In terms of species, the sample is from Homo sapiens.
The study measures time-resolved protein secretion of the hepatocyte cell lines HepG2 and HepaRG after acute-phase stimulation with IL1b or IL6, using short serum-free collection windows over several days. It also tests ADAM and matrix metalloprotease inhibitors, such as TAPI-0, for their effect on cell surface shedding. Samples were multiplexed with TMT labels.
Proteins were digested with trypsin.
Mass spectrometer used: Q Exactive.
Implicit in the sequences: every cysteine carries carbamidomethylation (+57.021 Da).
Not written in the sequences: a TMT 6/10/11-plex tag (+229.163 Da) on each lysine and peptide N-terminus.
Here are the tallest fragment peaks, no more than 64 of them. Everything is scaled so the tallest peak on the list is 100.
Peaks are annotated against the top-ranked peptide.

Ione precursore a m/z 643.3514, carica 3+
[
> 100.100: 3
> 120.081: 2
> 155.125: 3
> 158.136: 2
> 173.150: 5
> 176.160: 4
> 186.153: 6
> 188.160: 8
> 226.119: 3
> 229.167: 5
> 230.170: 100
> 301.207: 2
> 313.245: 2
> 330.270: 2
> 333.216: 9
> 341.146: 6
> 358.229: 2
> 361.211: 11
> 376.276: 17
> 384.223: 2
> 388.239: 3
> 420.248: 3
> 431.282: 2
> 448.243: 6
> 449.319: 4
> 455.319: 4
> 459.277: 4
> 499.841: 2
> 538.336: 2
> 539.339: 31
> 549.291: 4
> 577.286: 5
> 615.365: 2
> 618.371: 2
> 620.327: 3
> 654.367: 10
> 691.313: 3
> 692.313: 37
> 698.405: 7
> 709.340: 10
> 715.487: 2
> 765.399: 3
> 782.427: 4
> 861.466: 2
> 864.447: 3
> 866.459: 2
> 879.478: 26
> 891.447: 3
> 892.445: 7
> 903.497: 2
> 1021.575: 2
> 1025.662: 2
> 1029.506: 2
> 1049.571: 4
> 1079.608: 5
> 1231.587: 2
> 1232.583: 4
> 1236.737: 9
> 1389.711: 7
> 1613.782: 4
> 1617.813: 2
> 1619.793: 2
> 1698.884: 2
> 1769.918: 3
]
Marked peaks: 376.276 = y1, 539.339 = y2, 654.367 = y3, 782.427 = y4, 879.478 = y5, 1236.737 = y6, 361.211 = b1, 448.243 = b2, 577.286 = b3, 692.313 = b4, 1049.571 = b5, 1389.711 = b8, 765.399 = y4-NH3, 861.466 = y5-H2O, 333.216 = a1, 420.248 = a2, 549.291 = a3, 1021.575 = a5, 226.119 = internal PQ, 341.146 = internal PQD, 455.319 = internal KP, 698.405 = internal DKPQ, 230.170 = whole tag
Plausible peptides:
#1 MSEDKPQDYK, very high
Chemical formula: C76[13C]12H141N16[15N]3O26S | Calculated monoisotopic mass: 1927.0329 Da | Explained intensity: 70% | Bonds covered: 9 of 9 | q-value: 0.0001 | From protein: Catenin beta-1 (CTNNB1, P35222) | Protein positions: 662-671 | Species: Homo sapiens | Order not shown by the fragments: none